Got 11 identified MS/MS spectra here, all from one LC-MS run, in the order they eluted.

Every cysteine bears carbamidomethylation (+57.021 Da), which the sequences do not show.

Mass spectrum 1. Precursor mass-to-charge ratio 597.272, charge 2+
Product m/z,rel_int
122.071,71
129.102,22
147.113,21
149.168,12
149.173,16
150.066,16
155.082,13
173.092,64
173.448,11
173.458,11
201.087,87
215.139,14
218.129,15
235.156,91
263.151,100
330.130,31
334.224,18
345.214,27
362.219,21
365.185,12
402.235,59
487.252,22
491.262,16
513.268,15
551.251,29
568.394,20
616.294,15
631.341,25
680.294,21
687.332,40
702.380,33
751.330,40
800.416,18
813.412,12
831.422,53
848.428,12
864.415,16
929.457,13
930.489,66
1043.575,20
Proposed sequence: AEELAEGEM[Oxidation]AK, 99%
Peak annotations:
y1 147.113
y3 365.185
y5 551.251
y6 680.294
y7 751.330
y8 864.415
b2 201.087
b3 330.130
y1-H2O 129.102
y5-CH4SO 487.252
y6-CH4SO 616.294
y7-CH4SO 687.332
y8-CH4SO 800.416
y9-CH4SO 929.457
a2 173.092

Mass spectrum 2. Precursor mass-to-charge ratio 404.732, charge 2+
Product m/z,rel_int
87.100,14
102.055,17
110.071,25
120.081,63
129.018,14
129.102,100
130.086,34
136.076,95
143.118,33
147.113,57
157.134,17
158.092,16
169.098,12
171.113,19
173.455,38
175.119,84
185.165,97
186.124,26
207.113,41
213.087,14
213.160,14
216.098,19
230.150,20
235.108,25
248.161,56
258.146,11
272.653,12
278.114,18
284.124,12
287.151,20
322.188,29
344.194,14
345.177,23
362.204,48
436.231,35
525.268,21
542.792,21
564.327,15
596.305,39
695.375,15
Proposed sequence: IVAYNTK, 99%
Peak annotations:
y1 147.113
y2 248.161
y3 362.204
y4 525.268
y5 596.305
y6 695.375
b2 213.160
y1-H2O 129.102
y1-NH3 130.086
y2-H2O 230.150
y3-H2O 344.194
y3-NH3 345.177
a2 185.165
internal VA-CO 143.118
internal VA 171.113
internal AY-CO 207.113
internal NT 216.098
internal AY 235.108
internal YN 278.114
imm. Y 136.076

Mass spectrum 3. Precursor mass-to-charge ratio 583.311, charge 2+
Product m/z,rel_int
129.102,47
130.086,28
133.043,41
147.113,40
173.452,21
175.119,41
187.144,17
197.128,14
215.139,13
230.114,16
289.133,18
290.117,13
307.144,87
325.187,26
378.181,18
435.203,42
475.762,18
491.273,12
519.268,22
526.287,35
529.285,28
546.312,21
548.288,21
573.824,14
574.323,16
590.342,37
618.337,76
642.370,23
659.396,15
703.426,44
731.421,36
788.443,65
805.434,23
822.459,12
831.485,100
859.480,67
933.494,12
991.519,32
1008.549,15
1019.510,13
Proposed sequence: ARGAYVIGACK, 99%
Peak annotations:
y1 147.113
y2 307.144
y3 378.181
y4 435.203
y5 548.288
b5 519.268
b6 618.337
b7 731.421
b8 788.443
b9 859.480
b10 1019.510
y1-H2O 129.102
y1-NH3 130.086
y2-H2O 289.133
y2-NH3 290.117
a5 491.273
a6 590.342
a7 703.426
a9 831.485
a10 991.519
imm. C(cam) 133.043

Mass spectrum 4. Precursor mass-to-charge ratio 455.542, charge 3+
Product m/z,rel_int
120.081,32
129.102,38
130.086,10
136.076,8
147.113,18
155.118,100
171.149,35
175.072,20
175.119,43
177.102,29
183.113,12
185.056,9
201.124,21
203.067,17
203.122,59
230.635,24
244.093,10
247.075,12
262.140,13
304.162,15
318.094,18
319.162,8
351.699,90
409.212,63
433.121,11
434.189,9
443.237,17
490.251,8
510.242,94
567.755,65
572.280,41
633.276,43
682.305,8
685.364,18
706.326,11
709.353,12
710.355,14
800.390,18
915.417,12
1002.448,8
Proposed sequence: VMDSDDIERER, 99%
Peak annotations:
y1 175.119
y2 304.162
y3++ 230.635
y5++ 351.699
y6++ 409.212
y8++ 510.242
y9++ 567.755
y10++ 633.276
y3-NH3 443.237
y4-NH3 572.280
y5-NH3 685.364
y6-NH3 800.390
y7-NH3 915.417
y8-NH3 1002.448
a2 203.122
internal DS-CO 175.072
internal DS-H2O 185.056
internal DS 203.067
internal MD 247.075
internal DSD 318.094
internal DSDD 433.121

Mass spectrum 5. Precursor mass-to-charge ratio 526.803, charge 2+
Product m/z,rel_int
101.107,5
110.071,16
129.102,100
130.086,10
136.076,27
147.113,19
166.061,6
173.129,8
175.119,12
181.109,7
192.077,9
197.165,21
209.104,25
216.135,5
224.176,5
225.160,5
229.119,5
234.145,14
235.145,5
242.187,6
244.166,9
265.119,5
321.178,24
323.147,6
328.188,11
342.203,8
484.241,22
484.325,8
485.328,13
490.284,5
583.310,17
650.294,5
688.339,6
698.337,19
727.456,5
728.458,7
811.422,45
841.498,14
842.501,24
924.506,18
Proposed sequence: KIIDVYSSK, 99%
Peak annotations:
y1 147.113
y2 234.145
y3 321.178
y4 484.241
y5 583.310
y6 698.337
y7 811.422
y8 924.506
b2 242.187
y1-H2O 129.102
y1-NH3 130.086
y2-H2O 216.135
b2-H2O 224.176
b2-NH3 225.160
a1 101.107
internal ID 229.119
internal IDV 328.188
internal IID 342.203
imm. Y 136.076

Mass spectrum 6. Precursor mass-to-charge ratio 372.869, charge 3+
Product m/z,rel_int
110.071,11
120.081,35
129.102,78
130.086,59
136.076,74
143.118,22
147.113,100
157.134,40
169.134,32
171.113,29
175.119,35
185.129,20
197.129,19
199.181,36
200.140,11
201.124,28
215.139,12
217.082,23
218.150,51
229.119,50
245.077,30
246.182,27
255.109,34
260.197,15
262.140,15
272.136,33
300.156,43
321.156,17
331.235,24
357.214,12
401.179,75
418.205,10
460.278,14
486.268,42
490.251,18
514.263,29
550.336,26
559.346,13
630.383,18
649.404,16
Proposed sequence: DREILDEVK, 99%
Peak annotations:
y1 147.113
y2 246.182
y4 490.251
b2 272.136
b3 401.179
b4 514.263
y1-H2O 129.102
y1-NH3 130.086
y3-H2O 357.214
b2-NH3 255.109
a4 486.268

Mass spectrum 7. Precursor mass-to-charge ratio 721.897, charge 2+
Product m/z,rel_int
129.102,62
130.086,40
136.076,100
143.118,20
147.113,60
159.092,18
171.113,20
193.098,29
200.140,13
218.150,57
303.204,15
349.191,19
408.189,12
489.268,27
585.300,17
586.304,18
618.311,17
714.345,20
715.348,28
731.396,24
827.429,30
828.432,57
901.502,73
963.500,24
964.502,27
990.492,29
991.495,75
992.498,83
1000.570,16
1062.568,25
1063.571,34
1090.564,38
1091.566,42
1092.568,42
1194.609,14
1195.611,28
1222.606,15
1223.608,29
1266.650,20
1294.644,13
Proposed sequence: VAGTNVGLLEGEGVK, 99%
Peak annotations:
y1 147.113
y3 303.204
y5 489.268
y6 618.311
y7 731.396
y9 901.502
y10 1000.570
b2 171.113
y1-H2O 129.102
y1-NH3 130.086
a2 143.118
a3 200.140

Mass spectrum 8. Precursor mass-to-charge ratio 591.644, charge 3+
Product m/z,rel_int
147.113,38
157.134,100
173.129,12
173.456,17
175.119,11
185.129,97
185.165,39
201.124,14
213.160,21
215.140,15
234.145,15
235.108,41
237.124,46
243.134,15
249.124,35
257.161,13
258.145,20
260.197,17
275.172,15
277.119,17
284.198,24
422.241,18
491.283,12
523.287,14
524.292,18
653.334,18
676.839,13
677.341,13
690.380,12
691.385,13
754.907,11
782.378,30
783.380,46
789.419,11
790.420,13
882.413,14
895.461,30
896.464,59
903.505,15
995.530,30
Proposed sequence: TYGFRGEALSSIASVSK, 90%
Peak annotations:
y1 147.113
y2 234.145
y5 491.283
y15++ 754.907
b8 882.413
b13++ 677.341
a2 237.124

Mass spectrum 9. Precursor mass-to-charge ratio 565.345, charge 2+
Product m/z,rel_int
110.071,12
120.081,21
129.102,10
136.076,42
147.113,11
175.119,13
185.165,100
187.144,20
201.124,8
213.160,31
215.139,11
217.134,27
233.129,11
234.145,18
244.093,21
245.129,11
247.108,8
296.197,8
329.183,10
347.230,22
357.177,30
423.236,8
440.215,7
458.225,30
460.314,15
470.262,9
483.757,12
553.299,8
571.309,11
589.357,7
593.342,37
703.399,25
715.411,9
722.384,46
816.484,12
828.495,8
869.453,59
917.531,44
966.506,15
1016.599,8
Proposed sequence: IVTLNEILSK, 99%
Peak annotations:
y1 147.113
y2 234.145
y3 347.230
y4 460.314
y5 589.357
y6 703.399
y7 816.484
y8 917.531
y9 1016.599
b2 213.160
y1-H2O 129.102
b3-H2O 296.197
a2 185.165
internal TLN 329.183
internal LNE 357.177
internal TLNE 458.225
internal LNEI 470.262
Probable co-eluting peptide: YPFEGIFTR [z=2] - y1 175.119, y3 423.236, y5 593.342, y6 722.384, y7 869.453, y8 966.506

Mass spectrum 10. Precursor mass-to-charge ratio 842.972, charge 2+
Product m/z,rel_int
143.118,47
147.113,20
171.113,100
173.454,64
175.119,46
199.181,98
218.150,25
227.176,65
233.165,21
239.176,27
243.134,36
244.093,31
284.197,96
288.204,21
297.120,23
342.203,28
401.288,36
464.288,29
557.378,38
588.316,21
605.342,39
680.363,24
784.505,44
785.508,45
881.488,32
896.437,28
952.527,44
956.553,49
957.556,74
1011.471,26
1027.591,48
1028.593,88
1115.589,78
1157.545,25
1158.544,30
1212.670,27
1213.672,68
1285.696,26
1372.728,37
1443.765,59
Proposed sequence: KLASGIYAYLPLGYR, 99%
Peak annotations:
y1 175.119
y5 605.342
y7 881.488
y8 952.527
y9 1115.589
y11 1285.696
y12 1372.728
y13 1443.765
y5-NH3 588.316
Probable co-eluting peptide: LLDQGQAGDNIGVLLR [z=2] - b2 227.176, y2 288.204, b3 342.203, y3 401.288, y5 557.378, y7 784.505, y9 956.553, y10 1027.591, y12 1212.670

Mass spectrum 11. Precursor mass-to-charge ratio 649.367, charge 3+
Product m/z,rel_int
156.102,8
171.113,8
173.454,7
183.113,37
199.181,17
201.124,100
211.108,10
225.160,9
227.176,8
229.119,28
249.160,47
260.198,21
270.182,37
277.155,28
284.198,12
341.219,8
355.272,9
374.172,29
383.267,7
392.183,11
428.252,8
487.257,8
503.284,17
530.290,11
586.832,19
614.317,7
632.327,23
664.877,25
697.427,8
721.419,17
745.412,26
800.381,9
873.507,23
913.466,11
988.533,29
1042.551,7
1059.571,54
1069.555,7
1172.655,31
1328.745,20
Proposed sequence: EVYLIGVIADKIENELK, 99%
Peak annotations:
y2 260.198
y4 503.284
y5 632.327
y6 745.412
y7 873.507
y8 988.533
y9 1059.571
y9++ 530.290
y10 1172.655
y10++ 586.832
y12 1328.745
y12++ 664.877
y13++ 721.419
b2 229.119
b3 392.183
y5-H2O 614.317
y7-H2O++ 428.252
y9-NH3 1042.551
b2-H2O 211.108
b3-H2O 374.172
b4-H2O 487.257
a2 201.124
internal IG 171.113
internal LI-CO 199.181
internal LI 227.176
internal YL-CO 249.160
internal IGV 270.182
internal YL 277.155
internal LIG 284.198
internal GVIA 341.219
internal LIGV 383.267

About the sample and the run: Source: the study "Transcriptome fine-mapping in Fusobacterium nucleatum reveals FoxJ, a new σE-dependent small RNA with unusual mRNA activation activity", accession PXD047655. The sample material stems from Fusobacterium nucleatum subsp. nucleatum ATCC 23726. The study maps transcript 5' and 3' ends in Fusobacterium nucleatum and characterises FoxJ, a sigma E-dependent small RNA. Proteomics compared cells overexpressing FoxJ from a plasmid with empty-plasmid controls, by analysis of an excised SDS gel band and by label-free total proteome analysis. Gel band excision with in-gel trypsin digestion, or reduction/alkylation, acetone precipitation, Lys-C/trypsin digestion of total protein; nanoLC-MS/MS on Orbitrap Fusion ETD with EASY-nLC 1000; MaxQuant label-free quantification. Experimental condition: strain: ATCC 23726; material: cells; genome: NZ_CP028109.1. Digest: trypsin. Fragmentation: HCD; instrument: Orbitrap Fusion.